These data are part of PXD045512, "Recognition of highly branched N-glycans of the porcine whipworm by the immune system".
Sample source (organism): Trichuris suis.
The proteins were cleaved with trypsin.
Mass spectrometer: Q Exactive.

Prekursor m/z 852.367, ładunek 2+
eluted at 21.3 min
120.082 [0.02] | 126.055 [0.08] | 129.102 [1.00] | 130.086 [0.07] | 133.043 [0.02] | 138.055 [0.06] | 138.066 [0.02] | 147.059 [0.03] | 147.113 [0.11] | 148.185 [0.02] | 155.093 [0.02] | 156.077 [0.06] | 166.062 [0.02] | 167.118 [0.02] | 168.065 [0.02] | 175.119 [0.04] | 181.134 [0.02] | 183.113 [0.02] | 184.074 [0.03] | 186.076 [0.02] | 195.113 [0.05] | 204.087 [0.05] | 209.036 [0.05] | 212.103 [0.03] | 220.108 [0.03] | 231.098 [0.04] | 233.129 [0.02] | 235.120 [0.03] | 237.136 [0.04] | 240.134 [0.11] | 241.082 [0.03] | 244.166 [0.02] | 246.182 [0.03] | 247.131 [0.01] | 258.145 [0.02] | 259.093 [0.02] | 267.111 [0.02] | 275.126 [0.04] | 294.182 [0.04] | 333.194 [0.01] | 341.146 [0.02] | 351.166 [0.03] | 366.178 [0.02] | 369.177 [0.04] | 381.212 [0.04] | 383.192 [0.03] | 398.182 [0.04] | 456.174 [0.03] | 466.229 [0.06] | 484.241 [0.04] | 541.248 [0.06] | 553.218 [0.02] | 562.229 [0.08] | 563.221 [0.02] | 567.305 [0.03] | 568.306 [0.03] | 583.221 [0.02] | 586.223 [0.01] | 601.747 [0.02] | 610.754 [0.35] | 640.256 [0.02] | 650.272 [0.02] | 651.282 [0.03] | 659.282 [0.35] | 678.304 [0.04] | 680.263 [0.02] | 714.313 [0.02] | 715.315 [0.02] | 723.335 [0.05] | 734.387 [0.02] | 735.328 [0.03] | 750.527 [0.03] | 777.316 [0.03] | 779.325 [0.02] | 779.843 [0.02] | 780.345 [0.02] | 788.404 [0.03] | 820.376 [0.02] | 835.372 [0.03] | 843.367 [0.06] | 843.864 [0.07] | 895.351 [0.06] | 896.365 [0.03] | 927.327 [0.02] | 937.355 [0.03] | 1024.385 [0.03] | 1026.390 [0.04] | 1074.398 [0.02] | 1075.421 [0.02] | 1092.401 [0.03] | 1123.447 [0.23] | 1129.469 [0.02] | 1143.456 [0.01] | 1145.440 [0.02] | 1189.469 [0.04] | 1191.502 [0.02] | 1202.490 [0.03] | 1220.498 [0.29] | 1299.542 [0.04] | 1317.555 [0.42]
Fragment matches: y1 147.113; y2 294.182; y3 381.212; y4 541.248; y5 678.304; y6 735.328; y7 895.351; y8 1026.390; y9 1123.447; y9(2+) 562.229; y10 1220.498; y10(2+) 610.754; y11 1317.555; y11(2+) 659.282; y12(2+) 723.335; b2 259.093; b4 484.241; b13(2+) 779.325; y1-H2O 129.102; y1-NH3 130.086; y9-H2O(2+) 553.218; y10-H2O 1202.490; y10-H2O(2+) 601.747; y11-H2O 1299.542; y11-H2O(2+) 650.272; b2-H2O 241.082; b3-H2O 369.177; b4-H2O 466.229; a2 231.098; p-H2O(2+) 843.367; p-NH3(2+) 843.864; int. PP-CO 167.118; int. PP 195.113; int. EK-H2O 240.134; int. EK 258.145; int. PPPMC[Carbamidomethyl]G 640.256; int. PPMC[Carbamidomethyl]GH 680.263; imm(F) 120.082; imm(C(cam)) 133.043
Candidate peptides:
1. EEKPPPMC[Carbamidomethyl]GHC[Carbamidomethyl]SFK - 99%
Elemental formula: C72H110N20O22S3
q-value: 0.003
Measured neutral mass: 1702.719 Da
Specificity: one end was not made by the enzyme
Order not fixed by the main ion series: none